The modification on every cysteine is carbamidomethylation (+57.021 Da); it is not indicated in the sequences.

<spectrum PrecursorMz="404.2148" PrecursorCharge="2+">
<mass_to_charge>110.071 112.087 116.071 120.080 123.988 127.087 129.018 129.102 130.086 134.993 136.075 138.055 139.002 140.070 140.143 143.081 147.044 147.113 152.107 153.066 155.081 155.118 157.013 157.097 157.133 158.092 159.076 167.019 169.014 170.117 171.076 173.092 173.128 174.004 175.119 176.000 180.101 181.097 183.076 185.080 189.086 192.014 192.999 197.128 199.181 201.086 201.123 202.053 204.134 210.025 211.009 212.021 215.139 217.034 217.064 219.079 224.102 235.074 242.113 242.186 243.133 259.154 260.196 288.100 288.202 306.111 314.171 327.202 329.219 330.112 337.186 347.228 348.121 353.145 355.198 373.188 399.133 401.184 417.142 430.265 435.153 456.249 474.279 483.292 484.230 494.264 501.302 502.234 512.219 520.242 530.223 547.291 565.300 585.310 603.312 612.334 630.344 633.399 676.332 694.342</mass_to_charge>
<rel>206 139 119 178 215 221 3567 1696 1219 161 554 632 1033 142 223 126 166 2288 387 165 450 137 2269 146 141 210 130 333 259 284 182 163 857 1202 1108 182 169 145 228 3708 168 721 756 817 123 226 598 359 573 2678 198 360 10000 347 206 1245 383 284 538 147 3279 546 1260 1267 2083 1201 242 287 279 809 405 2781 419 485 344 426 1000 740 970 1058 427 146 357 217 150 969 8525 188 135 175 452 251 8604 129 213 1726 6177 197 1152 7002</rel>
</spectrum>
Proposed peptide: LEAM[+15.9949]SIK - high
Modifications: oxidation on M4
Formula: C34H62N8O12S
Monoisotopic mass: 806.4208 Da
Precursor error: -7.1 ppm
Intensity explained: 59%
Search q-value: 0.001
Residues the ladder does not order: none
Annotation: 129.102 = y(1)-H2O; 130.086 = y(1)-NH3; 147.113 = y(1); 215.139 = a(2); 242.186 = y(2)-H2O; 243.133 = b(2); 260.196 = y(2); 288.100 = int. AM[+15.9949]S-H2O; 306.111 = int. AM[+15.9949]S; 314.171 = b(3); 329.219 = y(3)-H2O; 330.112 = int. EAM[+15.9949]-H2O; 347.228 = y(3); 348.121 = int. EAM[+15.9949]; 430.265 = y(4)-CH4SO; 435.153 = int. EAM[+15.9949]S; 494.264 = y(4); 501.302 = y(5)-CH4SO; 530.223 = b(5)-H2O; 547.291 = y(5)-H2O; 565.300 = y(5); 630.344 = y(6)-CH4SO; 676.332 = y(6)-H2O; 694.342 = y(6)

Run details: Origin (species): Synechococcus elongatus PCC 7942 = FACHB-805. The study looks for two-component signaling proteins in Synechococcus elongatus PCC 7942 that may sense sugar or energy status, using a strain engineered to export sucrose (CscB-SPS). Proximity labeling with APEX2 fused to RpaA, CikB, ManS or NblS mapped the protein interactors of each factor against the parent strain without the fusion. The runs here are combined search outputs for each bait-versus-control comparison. Conditions of this sample: strain: PCC 7942; material: cells; genotype: sucrose export strain (CscB-SPS); extract: streptavidin-enriched biotinylated proteins; comparison: ManS-APEX2 bait versus parent strain without fusion. Cleavage enzyme: trypsin. The experiment used Q Exactive as its mass spectrometer. Charge deconvolution was applied to those fragments whose charge was readable.